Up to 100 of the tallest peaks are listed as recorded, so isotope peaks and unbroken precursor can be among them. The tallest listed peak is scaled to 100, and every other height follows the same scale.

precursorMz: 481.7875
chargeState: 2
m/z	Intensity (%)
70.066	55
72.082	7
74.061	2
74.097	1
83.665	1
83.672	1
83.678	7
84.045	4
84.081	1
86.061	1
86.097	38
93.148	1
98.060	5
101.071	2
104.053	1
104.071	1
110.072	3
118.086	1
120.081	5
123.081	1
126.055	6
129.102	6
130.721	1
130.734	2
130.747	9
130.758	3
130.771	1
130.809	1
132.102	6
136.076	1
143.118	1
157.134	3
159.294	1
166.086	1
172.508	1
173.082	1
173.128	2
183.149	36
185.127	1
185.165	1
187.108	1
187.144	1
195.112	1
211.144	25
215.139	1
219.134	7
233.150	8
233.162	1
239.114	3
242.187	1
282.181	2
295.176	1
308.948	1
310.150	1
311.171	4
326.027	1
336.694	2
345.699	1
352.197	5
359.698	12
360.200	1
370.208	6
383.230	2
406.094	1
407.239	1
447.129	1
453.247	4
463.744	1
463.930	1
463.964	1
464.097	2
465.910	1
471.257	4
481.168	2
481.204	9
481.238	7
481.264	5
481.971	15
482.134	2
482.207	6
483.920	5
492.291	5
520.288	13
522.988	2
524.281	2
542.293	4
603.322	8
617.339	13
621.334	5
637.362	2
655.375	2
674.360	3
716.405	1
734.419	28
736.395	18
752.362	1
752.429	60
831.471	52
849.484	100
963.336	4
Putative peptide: IPPLATHTI (confidence 99%)
Mods: none
Elemental formula: C45H75N11O12
Calculated mass: 961.5597 Da
Precursor error: +0.8 ppm
Matched intensity: 69%
Cleavages seen: 8 of 8
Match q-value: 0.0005
Taxon: Homo sapiens
Precursor neutral mass: 961.560 Da
Peak assignments: imm(P) 70.066, imm(T) 74.061, imm(L/I) 86.097, imm(H) 110.072, y1 132.102, LA-CO internal 157.134, a2 183.149, LA internal 185.127, PP internal 195.112, b2 211.144, y2-H2O 215.139, y2 233.150, TH internal 239.114, PLA internal 282.181, ATH internal 310.150, y3-H2O 352.197, y3 370.208, PLAT internal 383.230, b8-H2O 2+ 407.239, y4-H2O 453.247, y4 471.257, PLATH internal 520.288, y5-H2O 524.281, y5 542.293, PPLATH internal 617.339, PLATHT internal 621.334, y6-H2O 637.362, y6 655.375, y7-H2O 734.419, y7 752.429, b8 831.471, y8 849.484

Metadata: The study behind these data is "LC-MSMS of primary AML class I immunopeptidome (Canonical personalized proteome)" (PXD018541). Origin (species): Homo sapiens. The sample: material: leukemic blasts; clinical group: acute myeloid leukemia; extract: MHC class I peptides. The peptides were not produced by a protease digestion step. Which instrument? Q Exactive HF.